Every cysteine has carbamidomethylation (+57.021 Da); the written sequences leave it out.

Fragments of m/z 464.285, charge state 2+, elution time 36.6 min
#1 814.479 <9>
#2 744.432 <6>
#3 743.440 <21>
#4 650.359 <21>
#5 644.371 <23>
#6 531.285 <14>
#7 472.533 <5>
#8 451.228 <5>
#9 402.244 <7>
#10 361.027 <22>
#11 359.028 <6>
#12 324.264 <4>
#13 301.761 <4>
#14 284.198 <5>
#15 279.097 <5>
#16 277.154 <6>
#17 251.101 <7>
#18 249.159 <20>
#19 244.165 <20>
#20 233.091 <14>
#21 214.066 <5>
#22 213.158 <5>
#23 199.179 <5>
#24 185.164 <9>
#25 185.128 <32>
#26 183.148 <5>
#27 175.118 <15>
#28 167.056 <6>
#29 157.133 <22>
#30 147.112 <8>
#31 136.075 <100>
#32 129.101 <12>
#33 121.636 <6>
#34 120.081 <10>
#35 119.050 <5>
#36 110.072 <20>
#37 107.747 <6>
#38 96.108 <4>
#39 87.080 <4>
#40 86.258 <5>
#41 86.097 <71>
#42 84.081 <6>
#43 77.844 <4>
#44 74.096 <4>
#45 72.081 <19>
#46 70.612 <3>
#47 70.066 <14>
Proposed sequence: IAVLEQVR
Est. probability: 99%
PTMs: none
Chemical formula: C41H74N12O12
Backbone bonds with an ion: 6 of 7
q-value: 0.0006
Species: Aspergillus brasiliensis
Neutral mass: 926.555 Da
Order not fixed by the main ion series: Q6-V7
Matched peaks: 175.118 y1+ +R, 402.244 y3+ +QV, 531.285 y4+ +E, 644.371 y5+ +L, 743.440 y6+ +V, 814.479 y7+ +A, 185.128 b2+ +IA, 284.198 b3+ +V, 157.133 a2+, 72.081 imm. V, 86.097 imm. L/I

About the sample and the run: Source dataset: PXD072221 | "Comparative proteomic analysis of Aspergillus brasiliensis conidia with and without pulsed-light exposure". Organism: Aspergillus brasiliensis CBS 101740. Conditions of this sample: strain: CBS 101740; material: conidia; treatment: untreated control; dose: 0 J/cm2. Proteolytic enzyme: trypsin. Acquired on Q Exactive HF.